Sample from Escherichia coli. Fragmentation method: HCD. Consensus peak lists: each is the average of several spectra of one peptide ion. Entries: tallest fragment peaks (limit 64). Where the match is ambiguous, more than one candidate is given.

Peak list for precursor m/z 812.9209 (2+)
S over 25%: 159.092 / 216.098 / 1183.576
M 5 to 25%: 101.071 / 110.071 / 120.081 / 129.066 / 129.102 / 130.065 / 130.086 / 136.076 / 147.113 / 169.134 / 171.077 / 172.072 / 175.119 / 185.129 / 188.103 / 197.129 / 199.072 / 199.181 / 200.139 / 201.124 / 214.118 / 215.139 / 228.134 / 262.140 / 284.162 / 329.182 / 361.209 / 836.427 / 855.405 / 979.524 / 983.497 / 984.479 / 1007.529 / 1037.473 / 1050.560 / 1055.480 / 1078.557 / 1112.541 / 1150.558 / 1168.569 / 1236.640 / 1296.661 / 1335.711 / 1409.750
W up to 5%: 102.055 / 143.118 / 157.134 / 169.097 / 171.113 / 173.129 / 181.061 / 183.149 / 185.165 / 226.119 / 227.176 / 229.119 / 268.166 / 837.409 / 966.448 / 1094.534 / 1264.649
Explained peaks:
  120.081 imm. F
  129.102 y1-H2O+
  130.086 y1-NH3+
  143.118 int. VA-CO
  147.113 y1+
  157.134 int. LA-CO
  159.092 imm. W
  169.134 int. PV-CO
  171.113 int. VA
  185.129 int. LA
  188.103 a2+
  197.129 int. PV
  199.072 b2-NH3+
  199.181 int. IL-CO
  200.139 int. NI-CO
  216.098 b2+
  227.176 int. IL
  228.134 int. NI
  262.140 y2+
  268.166 int. PVA
  329.182 b3+
  361.209 y3+
  1050.560 a10+
  1078.557 b10+
  1094.534 y9-H2O+
  1112.541 y9+
  1183.576 y10+
  1296.661 y11+
  1409.750 y12+
Rank 1: TNILAEFPVAWVDK plus a sodium ion in place of a proton (+21.982 Da), site not determined (99%)
Species: Escherichia coli